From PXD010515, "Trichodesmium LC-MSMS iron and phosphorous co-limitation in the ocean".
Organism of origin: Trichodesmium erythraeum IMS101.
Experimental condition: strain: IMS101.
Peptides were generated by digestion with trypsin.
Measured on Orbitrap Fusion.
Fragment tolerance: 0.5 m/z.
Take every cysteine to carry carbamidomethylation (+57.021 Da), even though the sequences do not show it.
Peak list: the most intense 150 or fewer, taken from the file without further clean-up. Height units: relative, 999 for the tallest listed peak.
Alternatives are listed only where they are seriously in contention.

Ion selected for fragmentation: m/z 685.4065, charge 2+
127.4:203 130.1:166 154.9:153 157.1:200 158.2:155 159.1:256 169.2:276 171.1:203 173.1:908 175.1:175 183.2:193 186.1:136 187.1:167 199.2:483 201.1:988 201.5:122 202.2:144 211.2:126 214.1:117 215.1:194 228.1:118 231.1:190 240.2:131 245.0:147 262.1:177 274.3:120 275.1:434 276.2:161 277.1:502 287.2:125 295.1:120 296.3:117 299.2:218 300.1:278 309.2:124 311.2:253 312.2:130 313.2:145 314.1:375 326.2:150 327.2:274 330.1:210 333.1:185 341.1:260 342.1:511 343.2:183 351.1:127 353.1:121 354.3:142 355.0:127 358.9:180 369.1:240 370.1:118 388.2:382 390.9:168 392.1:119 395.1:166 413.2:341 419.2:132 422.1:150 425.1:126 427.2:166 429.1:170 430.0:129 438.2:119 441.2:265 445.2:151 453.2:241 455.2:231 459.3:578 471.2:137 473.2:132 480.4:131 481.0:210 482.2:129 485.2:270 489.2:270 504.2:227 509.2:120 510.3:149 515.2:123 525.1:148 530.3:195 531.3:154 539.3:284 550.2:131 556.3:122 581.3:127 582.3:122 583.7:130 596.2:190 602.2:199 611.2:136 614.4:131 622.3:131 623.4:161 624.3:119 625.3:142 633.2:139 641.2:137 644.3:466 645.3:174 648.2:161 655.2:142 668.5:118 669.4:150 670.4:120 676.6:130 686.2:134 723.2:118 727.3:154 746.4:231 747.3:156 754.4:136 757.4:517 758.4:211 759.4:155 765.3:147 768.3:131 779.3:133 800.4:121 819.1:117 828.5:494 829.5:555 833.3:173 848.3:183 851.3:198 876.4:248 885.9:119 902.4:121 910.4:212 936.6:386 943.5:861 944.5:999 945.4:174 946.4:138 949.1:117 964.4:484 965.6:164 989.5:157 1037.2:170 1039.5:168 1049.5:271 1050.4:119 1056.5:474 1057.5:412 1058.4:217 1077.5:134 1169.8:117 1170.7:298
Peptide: SIILDALNAALGAK
Estimated probability: 0.99
Modifications: none
Calculated mass: 1368.7977 Da
Bond coverage: 10 of 13
From protein: DNA repair protein RecN (Tery_0644, Q118I9)
Residues: 36-49
Neutral mass: 1368.798 Da
Residues whose order the peaks leave open: S1-I2, G12-K14
Fragment ions: [(130.1, "y_1-17"), (173.1, "a_2"), (183.2, "b_2-18"), (201.1, "b_2"), (275.1, "y_3"), (314.1, "b_3"), (388.2, "y_4"), (441.2, "y_5-18"), (459.3, "y_5"), (530.3, "y_6"), (644.3, "y_7"), (645.3, "y_7 iso1"), (676.6, "precursor-18^2"), (757.4, "y_8"), (758.4, "y_8 iso1"), (828.5, "y_9"), (943.5, "y_10"), (1056.5, "y_11")]